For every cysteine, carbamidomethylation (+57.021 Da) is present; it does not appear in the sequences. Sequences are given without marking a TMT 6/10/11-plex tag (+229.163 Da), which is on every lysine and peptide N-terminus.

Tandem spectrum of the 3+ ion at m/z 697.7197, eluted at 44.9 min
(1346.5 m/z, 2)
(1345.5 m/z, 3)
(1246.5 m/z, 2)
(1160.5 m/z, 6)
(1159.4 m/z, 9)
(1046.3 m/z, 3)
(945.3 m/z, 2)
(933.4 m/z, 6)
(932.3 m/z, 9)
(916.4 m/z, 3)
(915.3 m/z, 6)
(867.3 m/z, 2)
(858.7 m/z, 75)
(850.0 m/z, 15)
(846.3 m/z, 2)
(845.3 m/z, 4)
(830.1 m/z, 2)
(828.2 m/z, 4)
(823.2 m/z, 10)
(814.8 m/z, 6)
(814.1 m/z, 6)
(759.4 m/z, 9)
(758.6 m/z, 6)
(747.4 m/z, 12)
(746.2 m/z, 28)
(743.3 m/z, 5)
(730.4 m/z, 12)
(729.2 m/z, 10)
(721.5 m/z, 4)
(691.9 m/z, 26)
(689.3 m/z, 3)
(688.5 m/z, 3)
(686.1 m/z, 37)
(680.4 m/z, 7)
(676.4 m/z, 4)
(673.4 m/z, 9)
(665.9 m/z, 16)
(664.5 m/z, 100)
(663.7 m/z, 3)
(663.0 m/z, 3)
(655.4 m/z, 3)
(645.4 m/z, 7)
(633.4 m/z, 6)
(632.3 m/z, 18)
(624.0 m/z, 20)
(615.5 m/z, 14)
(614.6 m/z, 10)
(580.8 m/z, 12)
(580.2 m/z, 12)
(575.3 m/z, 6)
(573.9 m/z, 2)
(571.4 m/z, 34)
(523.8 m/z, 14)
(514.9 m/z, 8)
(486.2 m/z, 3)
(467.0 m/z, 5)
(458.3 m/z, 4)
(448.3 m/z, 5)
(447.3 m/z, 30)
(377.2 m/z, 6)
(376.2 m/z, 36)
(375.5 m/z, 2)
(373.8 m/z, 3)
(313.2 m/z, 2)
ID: VNTAGASDTLSVNGQAK (almost certain)
Monoisotopic mass: 2090.1373 Da | Error: -0.0 ppm | Explained intensity: 73% | Backbone bonds with an ion: 10 of 16 | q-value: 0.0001 | Taxon: Mus musculus
Peak labels: y1 +K (376.2); y2 +A (447.3); y3 +Q (575.3); y4 +G (632.3); y5 +N (746.2); y5 2+ (373.8); y6 +V (845.3); y7 +S (932.3); y9 2+ +TL (573.9); b6 (743.3); b8 +SD (945.3); b9 +T (1046.3); b10 +L (1159.4); b10 2+ (580.8); b11 +S (1246.5); b11 2+ (624.0); b12 +V (1345.5); b12 2+ (673.4); b14 2+ +NG (759.4); b15 2+ +Q (823.2); b16 2+ +A (858.7); y5-NH3 (729.2); y11-H2O 2+ (665.9); b10-H2O 2+ (571.4); b11-H2O 2+ (614.6); b12-H2O 2+ (664.5); precursor-H2O 3+ (691.9); y1 isotope (377.2); y2 isotope (448.3); y4 isotope (633.4); y5 isotope (747.4); y6 isotope (846.3); y7 isotope (933.4); b10 isotope (1160.5); b12 isotope (1346.5)

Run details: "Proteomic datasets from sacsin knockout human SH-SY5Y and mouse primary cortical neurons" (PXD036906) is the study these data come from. This sample is of Mus musculus origin. Peptides were generated by digestion with trypsin. The experiment used CID for fragmentation. Fragment masses are of low resolution, good to about 0.5 m/z.